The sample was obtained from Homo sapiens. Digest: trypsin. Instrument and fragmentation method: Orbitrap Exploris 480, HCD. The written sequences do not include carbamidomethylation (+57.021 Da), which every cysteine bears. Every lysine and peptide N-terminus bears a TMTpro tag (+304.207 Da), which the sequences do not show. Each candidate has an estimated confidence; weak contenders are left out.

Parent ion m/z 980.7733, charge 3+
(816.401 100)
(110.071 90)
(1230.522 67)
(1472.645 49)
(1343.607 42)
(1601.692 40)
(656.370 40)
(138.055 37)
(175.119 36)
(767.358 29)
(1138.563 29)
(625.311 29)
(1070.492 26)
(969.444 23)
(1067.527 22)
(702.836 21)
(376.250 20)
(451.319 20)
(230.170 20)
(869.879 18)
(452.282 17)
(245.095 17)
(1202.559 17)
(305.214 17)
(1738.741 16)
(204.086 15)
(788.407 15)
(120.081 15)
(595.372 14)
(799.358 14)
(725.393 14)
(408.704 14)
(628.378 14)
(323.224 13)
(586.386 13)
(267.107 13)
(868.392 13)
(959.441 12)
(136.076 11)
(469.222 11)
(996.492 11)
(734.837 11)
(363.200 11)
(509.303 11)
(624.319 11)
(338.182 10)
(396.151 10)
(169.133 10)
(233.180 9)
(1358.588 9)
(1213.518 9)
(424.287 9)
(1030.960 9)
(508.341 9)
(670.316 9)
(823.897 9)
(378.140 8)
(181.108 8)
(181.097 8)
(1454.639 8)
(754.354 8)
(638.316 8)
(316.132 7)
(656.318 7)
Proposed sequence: FGFCPM(+15.99)AAHEEICTTNEGVMYR 0.99
Formula: C120[13C]7H191N31[15N]2O39S4; Calculated mass: 2939.3035 Da; Error: -1.9 ppm; Bonds covered: 17 of 21; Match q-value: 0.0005; Taxon: Homo sapiens; Order taken from the database: P5-A8, G18-V19
Fragment assignments:
816.401 → b4
110.071 → H immonium
1230.522 → y10
1472.645 → y12
1343.607 → y11
1601.692 → y13
656.370 → b3
175.119 → y1
1138.563 → b8-CH4SO
625.311 → y5
1070.492 → y9
969.444 → y8
1067.527 → b7-CH4SO
869.879 → y14^2+
452.282 → b1
245.095 → int(PM(+15.99))
1202.559 → b8
305.214 → cleaved tag
1738.741 → y14
788.407 → a4
120.081 → F immonium
799.358 → b11^2+
628.378 → a3
267.107 → int(HE)
868.392 → y7
959.441 → precursor-CH4SO^3+
136.076 → Y immonium
469.222 → y3
996.492 → b6-CH4SO
734.837 → b10^2+
509.303 → b2
338.182 → y2
396.151 → int(HEE)
424.287 → a1
670.316 → b9^2+
378.140 → int(HEE-H2O)
1454.639 → y12-H2O
754.354 → y6
316.132 → int(PM(+15.99)A)